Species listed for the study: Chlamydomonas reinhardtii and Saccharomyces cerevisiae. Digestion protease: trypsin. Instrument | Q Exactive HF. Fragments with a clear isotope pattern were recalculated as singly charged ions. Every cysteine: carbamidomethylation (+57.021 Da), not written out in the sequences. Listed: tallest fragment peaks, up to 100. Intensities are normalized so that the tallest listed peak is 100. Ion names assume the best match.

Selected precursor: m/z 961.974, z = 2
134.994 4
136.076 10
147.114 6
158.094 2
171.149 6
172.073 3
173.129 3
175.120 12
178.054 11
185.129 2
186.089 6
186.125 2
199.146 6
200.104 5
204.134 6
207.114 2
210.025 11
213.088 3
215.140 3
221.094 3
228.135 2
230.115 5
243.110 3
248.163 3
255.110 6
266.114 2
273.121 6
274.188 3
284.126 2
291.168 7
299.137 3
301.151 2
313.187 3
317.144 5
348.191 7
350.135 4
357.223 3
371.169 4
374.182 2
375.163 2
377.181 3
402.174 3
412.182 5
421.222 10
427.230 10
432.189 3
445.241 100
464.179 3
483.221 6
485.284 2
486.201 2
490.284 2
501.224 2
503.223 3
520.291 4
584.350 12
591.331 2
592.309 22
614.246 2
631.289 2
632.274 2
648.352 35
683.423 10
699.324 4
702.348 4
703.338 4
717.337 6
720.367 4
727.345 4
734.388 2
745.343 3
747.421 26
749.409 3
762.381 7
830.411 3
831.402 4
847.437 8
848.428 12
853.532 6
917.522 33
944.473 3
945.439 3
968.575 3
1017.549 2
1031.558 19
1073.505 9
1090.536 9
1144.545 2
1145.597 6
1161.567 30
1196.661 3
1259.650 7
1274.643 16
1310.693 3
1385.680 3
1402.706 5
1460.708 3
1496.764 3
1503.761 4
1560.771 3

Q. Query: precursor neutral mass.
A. First m/z − 1.00728, then × 2: 1921.933 Da.

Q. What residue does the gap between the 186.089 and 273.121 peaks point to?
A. The distance between the peaks is 87.032, which fits the residue mass of serine (S), 87.032.

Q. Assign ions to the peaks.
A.
- 147.114: y1
- 204.134: y2
- 291.168: y3
- 348.191: y4
- 445.241: y5
- 592.309: y6
- 720.367: y7
- 848.428: y8
- 1090.536: y10
- 1161.567: y11
- 1274.643: y12
- 1402.706: y13
- 1503.761: y14
- 186.089: b2
- 273.121: b3
- 762.381: b7
- 186.125: y2-H2O
- 427.230: y5-H2O
- 702.348: y7-H2O
- 703.338: y7-NH3
- 830.411: y8-H2O
- 831.402: y8-NH3
- 944.473: y9-H2O
- 945.439: y9-NH3
- 1073.505: y10-NH3
- 1144.545: y11-NH3
- 1385.680: y13-NH3
- 255.110: b3-H2O
- 402.174: b4-H2O
- 503.223: b5-H2O
- 631.289: b6-H2O
- 632.274: b6-NH3
- 745.343: b7-NH3
- 1460.708: b13-H2O
- 158.094: a2
- 734.388: a7
- 185.129: int(LA)
- 200.104: int(AQ)
- 230.115: int(TQ)
- 243.110: int(QN)
- 299.137: int(PGSG)
- 313.187: int(QLA)
- 371.169: int(QNQ)
- 377.181: int(FTQ)

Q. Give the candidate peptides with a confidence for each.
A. ANSFTQLAQNQQFPGSGK (firm, 99%)

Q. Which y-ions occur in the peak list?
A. y1, y2, y3, y4, y5, y6, y7, y8, y10, y11, y12, y13 and y14.

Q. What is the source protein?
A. SED5-binding protein 2 (SFB2, P53953, Saccharomyces cerevisiae), residues 49 to 66.

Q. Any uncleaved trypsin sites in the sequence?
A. It has none.